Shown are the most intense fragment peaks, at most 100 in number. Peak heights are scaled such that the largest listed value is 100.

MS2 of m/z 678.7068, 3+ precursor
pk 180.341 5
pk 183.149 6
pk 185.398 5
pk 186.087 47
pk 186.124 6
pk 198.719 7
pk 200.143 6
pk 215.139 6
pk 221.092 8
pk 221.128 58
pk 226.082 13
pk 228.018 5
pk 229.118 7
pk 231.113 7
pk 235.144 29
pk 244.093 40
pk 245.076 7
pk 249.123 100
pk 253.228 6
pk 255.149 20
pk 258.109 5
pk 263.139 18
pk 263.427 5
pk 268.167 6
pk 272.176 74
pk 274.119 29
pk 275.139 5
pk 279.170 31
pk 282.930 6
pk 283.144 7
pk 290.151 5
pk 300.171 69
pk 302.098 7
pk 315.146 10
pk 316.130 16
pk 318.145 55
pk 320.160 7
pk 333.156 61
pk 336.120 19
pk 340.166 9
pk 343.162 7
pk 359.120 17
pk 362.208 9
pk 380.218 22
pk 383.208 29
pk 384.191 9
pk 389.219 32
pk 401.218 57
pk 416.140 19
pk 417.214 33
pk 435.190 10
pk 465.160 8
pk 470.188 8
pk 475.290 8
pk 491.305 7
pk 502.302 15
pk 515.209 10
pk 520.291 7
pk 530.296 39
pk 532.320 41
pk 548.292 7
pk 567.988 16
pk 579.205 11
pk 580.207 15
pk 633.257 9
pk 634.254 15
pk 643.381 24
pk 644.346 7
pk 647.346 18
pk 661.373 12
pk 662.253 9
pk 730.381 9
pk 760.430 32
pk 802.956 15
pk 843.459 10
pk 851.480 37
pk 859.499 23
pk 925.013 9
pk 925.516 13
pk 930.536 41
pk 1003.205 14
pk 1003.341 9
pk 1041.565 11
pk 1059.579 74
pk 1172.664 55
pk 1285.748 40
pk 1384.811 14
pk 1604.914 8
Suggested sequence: NAFPGYVLIEAVLDKQTR
Reliability: 0.99
Modifications: none; Molecular formula: C93H148N24O27; Monoisotopic mass: 2033.0946 Da; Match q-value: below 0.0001; Precursor neutral mass: 2033.099 Da; Residues whose order the peaks leave open: N1-A2, G5-Y6, K15-R18
Fragment ions: y4 (532.320), y5 (647.346), y6 (760.430), y7 (859.499), y8 (930.536), y9 (1059.579), y9^2 (530.296), y10 (1172.664), y11 (1285.748), y11^2 (643.381), y12 (1384.811), y14 (1604.914), y14^2 (802.956), y15^2 (851.480), y15^3 (567.988), y16^2 (925.013), b2 (186.087), b3 (333.156), y9-H2O (1041.565), b3-H2O (315.146), b3-NH3 (316.130), int PGY (318.145), int GYV (320.160), int PGYV (417.214), y16^2 13C (925.516)

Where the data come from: Species: Chlorobaculum tepidum TLS. Sample conditions: material: whole cell lysate; time: 40 hours post incubation. The peptides result from digestion with trypsin. The experiment used HCD for fragmentation.